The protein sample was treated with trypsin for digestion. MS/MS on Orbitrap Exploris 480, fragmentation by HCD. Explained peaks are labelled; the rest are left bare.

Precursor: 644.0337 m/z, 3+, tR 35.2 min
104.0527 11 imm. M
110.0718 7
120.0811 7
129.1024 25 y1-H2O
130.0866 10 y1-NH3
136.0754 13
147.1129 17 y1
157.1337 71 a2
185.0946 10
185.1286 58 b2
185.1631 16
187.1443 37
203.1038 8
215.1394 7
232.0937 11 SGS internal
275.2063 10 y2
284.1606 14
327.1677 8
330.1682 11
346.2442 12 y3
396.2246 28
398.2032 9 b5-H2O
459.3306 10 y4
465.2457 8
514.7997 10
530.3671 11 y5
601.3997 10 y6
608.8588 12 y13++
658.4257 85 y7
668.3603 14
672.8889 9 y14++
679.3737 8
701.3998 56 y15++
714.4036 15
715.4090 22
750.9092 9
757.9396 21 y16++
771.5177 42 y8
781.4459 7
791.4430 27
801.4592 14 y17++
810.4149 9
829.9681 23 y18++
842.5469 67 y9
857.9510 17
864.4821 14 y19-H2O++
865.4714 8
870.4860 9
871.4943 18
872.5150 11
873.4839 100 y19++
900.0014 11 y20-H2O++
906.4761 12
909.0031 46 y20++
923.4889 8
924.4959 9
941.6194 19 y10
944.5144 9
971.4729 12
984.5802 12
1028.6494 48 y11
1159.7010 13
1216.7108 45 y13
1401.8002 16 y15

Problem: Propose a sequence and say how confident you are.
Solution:
1) IASGSLGQGMSVAIGAALAKK - high, 99%